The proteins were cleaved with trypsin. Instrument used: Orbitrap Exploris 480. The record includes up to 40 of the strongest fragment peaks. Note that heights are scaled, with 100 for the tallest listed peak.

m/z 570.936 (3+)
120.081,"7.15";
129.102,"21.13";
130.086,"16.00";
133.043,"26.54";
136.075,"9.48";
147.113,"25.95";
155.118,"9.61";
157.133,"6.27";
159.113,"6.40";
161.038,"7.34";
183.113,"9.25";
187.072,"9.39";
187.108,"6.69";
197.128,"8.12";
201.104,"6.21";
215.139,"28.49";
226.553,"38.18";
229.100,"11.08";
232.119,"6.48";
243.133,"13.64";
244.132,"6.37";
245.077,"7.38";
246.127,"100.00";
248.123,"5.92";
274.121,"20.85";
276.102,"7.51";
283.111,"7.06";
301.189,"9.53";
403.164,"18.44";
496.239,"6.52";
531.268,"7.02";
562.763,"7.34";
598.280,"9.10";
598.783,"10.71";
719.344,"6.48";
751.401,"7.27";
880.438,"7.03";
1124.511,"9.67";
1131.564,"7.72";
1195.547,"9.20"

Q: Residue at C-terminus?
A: Lysine (K)

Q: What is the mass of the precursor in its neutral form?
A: It comes to 1709.786 Da, via (m/z − 1.00728) × 3.

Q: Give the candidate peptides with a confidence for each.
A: C[+57.0215]LEIADEEDM[+15.9949]KTIK
How sure: 0.99

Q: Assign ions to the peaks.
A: 129.102 y1-H2O+; 130.086 y1-NH3+; 133.043 a1+; 147.113 y1+; 187.072 internal-AD; 197.128 internal-TI-H2O; 215.139 internal-TI; 243.133 internal-LE; 245.077 internal-DE; 246.127 a2+; 274.121 b2+; 403.164 b3+; 496.239 y8-H2O++; 562.763 y9++; 598.280 y10++; 598.783 y10++ iso1; 719.344 y12++; 751.401 y6+; 880.438 y7+; 1124.511 y9+; 1195.547 y10+

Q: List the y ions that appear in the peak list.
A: y1, y6, y7, y9, y10 and y12.